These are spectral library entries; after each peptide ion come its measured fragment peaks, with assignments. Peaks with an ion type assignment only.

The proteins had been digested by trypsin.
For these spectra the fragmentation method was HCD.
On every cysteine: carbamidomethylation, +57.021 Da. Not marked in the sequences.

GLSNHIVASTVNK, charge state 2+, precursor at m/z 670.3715
	(110.0716 240) [imm(H)]
	(129.1022 966) [y1-H2O]
	(130.0867 313) [y1-NH3]
	(143.1180 267) [a2]
	(147.1129 720) [y1]
	(171.1127 135) [b2]
	(243.1440 133) [y2-H2O]
	(244.1287 286) [y2-NH3]
	(258.1456 263) [b3]
	(261.1553 999) [y2]
	(360.2238 194) [y3]
	(481.2524 307) [a5]
	(484.7789 158) [y9++]
	(509.2473 411) [b5]
	(548.3052 141) [y5]
	(585.3160 227) [y11++]
	(594.3320 230) [a6]
	(619.3387 277) [y6]
	(622.3320 512) [b6]
	(661.8594 300) [parent-NH3++]
	(718.4107 596) [y7]
	(721.3958 247) [b7]
	(792.4294 215) [b8]
	(831.4919 419) [y8]
	(962.5022 261) [b10-H2O]
	(968.5495 169) [y9]
	(980.5104 140) [b10]
	(1061.5587 168) [b11-H2O]
	(1062.5697 188) [b11-NH3]
	(1079.5773 144) [b11]
ID confidence: very high